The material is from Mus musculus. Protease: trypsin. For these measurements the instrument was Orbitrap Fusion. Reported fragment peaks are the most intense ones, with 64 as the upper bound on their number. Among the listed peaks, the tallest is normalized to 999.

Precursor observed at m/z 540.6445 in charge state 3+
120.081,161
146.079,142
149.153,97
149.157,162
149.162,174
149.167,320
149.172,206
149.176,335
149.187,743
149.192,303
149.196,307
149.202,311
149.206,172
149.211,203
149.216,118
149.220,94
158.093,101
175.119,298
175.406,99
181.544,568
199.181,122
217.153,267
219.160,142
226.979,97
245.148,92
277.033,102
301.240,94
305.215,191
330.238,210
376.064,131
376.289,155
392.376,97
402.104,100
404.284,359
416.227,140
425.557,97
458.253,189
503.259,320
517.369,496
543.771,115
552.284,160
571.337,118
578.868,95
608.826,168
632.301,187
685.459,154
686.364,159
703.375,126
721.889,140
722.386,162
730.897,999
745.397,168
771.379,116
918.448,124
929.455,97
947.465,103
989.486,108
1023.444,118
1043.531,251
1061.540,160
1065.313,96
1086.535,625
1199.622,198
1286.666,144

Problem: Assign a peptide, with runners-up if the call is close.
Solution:
1. [TMTpro]-VLPAFRESPSGR (99%)

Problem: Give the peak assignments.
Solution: 175.12 y1; 416.23 y4; 503.26 y5; 632.30 y6; 552.28 y10^2+; 608.83 y11^2+; 404.28 b1; 517.37 b2; 685.46 b4; 158.09 y1-17; 771.38 y7-17; 918.45 y8-17; 989.49 y9-17; 1086.54 y10-17; 543.77 y10-17^2+; 1199.62 y11-17; 376.29 a1; 120.08 immonium F; 305.22 tag ion

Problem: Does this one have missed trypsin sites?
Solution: n = 1; after R6.